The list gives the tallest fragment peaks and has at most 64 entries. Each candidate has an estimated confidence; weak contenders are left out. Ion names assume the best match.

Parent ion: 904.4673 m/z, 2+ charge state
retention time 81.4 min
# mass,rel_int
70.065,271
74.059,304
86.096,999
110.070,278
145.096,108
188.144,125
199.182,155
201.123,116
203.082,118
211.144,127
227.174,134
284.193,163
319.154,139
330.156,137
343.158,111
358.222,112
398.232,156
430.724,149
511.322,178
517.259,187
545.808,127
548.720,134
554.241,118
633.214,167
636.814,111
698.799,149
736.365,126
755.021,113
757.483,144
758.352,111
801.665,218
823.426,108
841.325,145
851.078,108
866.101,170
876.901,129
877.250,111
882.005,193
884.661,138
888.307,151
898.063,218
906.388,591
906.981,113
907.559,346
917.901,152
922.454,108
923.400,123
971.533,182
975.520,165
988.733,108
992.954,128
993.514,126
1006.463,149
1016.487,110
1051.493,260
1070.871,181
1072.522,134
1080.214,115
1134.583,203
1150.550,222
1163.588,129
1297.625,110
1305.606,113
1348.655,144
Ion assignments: 86.096 (imm(L/I)) | 199.182 (a2+) | 201.123 (y2-NH3+) | 227.174 (b2+) | 284.193 (b3+) | 398.232 (b4+) | 511.322 (b5+) | 922.454 (y8+) | 1051.493 (y9+) | 1150.550 (y10+) | 1297.625 (y11+)
Candidate: IIGNLFVEIFDEEAAK 90%
Molecular formula: C84H130N18O26
Error: -11.2 ppm
Explained intensity: 23%
Backbone bonds with an ion: 7 of 15
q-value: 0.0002
Neutral mass: 1806.920 Da
Order taken from the database: I9-K16

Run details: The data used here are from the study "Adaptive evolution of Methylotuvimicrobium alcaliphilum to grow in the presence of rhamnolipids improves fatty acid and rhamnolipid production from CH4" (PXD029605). The analysed material came from Methylotuvimicrobium alcaliphilum 20Z. Recorded for this sample: material: cells; medium: Pi medium with methane. Proteins were digested with trypsin. Instrument of acquisition: 6550 iFunnel Q-TOF LC/MS.